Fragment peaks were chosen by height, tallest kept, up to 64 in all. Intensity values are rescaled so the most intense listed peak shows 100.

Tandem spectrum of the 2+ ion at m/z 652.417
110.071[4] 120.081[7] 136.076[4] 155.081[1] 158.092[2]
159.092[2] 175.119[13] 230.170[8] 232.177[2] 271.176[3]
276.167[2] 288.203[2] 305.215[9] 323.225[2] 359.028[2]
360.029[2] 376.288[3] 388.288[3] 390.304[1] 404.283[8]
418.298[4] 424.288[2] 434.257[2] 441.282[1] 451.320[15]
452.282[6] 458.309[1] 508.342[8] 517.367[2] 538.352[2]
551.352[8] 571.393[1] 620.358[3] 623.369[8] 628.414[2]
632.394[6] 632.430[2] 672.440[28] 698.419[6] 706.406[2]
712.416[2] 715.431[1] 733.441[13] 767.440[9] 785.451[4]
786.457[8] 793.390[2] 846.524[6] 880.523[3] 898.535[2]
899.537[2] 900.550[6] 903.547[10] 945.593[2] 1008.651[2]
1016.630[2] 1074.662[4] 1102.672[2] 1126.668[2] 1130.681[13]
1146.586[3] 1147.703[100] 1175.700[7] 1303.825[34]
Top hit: (+304.21)-VLDTLGLLR
Posterior probability: 99%
Close rivals: none found
Modifications: a TMTpro tag on the N-terminus; Elemental formula: C53[13C]7H107N13[15N]2O16; Share of listed intensity explained: 36%; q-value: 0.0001; Protein's organism: Mus musculus; Neutral mass: 1302.819 Da
Peak assignments: y1 = 175.119, y2 = 288.203, y4 = 458.309, y5 = 571.393, y6 = 672.440, y8 = 900.550, b1 = 404.283, b2 = 517.367, b3 = 632.394, b4 = 733.441, b5 = 846.524, b6 = 903.547, b7 = 1016.630, y1-NH3 = 158.092, y2-NH3 = 271.176, y4-NH3 = 441.282, b4-H2O = 715.431, a1 = 376.288, precursor = 1303.825, whole tag = 305.215

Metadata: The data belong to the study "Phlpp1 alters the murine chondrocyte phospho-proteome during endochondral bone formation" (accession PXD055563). Sample: Mus musculus. The sample: material: chondrocytes; extract: total protein (unenriched); fraction: 08. Proteins were subjected to digestion with trypsin. Acquired on Orbitrap Fusion Lumos.